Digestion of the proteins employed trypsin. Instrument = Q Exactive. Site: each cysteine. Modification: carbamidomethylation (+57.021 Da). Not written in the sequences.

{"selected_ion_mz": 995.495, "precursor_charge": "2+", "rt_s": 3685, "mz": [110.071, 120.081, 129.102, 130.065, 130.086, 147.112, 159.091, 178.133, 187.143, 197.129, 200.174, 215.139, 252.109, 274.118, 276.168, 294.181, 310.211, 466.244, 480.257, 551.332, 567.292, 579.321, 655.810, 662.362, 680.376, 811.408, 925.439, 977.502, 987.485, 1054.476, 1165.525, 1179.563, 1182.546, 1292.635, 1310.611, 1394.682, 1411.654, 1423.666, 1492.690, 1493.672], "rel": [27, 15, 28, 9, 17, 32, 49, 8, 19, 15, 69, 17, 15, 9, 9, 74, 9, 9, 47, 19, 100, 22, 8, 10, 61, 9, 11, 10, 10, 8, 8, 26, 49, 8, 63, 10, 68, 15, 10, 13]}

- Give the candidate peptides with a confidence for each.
  ITLNHTMNEQQISWFK [99%]

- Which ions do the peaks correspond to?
  110.071,imm H
120.081,imm F
129.102,y1-H2O
130.086,y1-NH3
147.112,y1
159.091,imm W
187.143,a2
197.129,b2-H2O
215.139,b2
252.109,int(NH)
274.118,int(SW)
276.168,y2-H2O
294.181,y2
310.211,b3-H2O
480.257,y3
567.292,y4
579.321,b5
655.810,b11(2+)
662.362,b6-H2O
680.376,b6
811.408,b7
925.439,b8
1165.525,b10-NH3
1179.563,y9
1182.546,b10
1310.611,b11
1411.654,y11

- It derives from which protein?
  Aconitate hydratase, mitochondrial (408446, A0A7M7R2P2), residues 758 to 773.

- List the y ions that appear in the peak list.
  y1, y2, y3, y4, y9 and y11.

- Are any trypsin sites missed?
  No missed cleavages.

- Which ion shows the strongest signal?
  m/z: 567.292 | Ion: y4 | Description: the last 4 residues (SWFK), charge 1+